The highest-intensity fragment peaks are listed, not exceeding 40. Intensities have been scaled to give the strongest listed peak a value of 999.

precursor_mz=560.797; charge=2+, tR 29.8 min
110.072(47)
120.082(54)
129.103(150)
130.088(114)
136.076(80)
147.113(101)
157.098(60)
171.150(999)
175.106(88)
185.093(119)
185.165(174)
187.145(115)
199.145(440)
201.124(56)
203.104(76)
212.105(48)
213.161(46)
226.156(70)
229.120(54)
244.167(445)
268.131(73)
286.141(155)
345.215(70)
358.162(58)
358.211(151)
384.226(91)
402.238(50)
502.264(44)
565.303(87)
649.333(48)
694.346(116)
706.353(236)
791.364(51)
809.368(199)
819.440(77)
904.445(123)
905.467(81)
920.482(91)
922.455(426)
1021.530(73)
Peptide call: VVLDEYGTPK (99%)
PTMs: none
Monoisotopic mass: 1119.5812 Da
Intensity explained: 73%
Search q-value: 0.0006
Observed mass: 1119.579 Da
Order not fixed by the main ion series: none
Matched peaks:
171.150  a2
244.167  y2
199.145  b2
922.455  y8
809.368  y7
185.165  VL-CO internal
129.103  y1-H2O
904.445  y8-H2O
694.346  y6
130.088  y1-NH3
147.113  y1
384.226  y4-H2O
565.303  y5
136.076  Imm-Y
1021.530  y9
226.156  y2-H2O
345.215  y3
358.162  LDE internal
201.124  LD-CO internal
229.120  LD internal
791.364  y7-H2O
402.238  y4
213.161  VL internal
502.264  y9-H2O^2

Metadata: Cleavage enzyme: trypsin. Peptide fragmentation: HCD.